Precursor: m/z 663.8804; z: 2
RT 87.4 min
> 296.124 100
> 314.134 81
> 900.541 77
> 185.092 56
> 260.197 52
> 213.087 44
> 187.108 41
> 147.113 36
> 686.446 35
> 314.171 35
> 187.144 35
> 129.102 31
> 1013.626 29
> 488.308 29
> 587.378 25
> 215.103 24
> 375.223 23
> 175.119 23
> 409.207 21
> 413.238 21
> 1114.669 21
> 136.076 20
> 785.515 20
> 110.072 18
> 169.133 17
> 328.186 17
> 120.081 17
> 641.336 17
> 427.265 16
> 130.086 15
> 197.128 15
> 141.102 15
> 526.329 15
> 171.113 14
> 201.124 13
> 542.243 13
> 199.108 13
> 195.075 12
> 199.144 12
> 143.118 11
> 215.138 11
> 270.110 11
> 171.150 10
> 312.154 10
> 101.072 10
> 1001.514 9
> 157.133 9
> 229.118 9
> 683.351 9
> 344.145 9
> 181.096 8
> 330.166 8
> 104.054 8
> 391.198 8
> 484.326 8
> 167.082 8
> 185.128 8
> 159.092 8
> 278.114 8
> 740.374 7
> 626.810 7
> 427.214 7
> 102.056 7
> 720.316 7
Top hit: DPTIDVVVLDIK
P(correct): 99%
Competing matches: n/a
Molecular formula: C60H103N13O20; Calculated monoisotopic mass: 1325.7442 Da; Matched intensity: 77%; Protein: DNA-binding reponse regulator HsfA (hsfA, Q1D1F9); Position in protein: 48-59; Precursor neutral mass: 1325.746 Da; Residues the ladder does not order: D1-P2
Fragment matches:
129.102,y1-H2O+
130.086,y1-NH3+
147.113,y1+
171.113,PT-CO internal
171.150,VV-CO internal
181.096,PT-H2O internal
185.092,a2+
187.108,DV-CO internal
187.144,TI-CO internal
195.075,b2-H2O+
197.128,TI-H2O internal
199.108,PT internal
199.144,VV internal
201.124,ID-CO internal
213.087,b2+
215.103,DV internal
215.138,TI internal
229.118,ID internal
260.197,y2+
296.124,b3-H2O+
312.154,TID-H2O internal
314.134,b3+
314.171,DVV internal
328.186,IDV internal
330.166,TID internal
375.223,y3+
409.207,b4-H2O+
413.238,DVVV internal
427.214,b4+
488.308,y4+
542.243,b5+
587.378,y5+
686.446,y6+
740.374,b7+
785.515,y7+
900.541,y8+
1013.626,y9+
1114.669,y10+

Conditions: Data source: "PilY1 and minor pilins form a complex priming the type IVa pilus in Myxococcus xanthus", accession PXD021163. Sampled organism(s): Myxococcus xanthus DK 1622. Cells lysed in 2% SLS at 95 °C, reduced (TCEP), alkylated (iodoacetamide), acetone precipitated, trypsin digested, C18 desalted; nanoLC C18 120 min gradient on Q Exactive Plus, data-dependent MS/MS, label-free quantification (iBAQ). The sample: strain: DK1622 derivative. The proteins were cleaved with trypsin.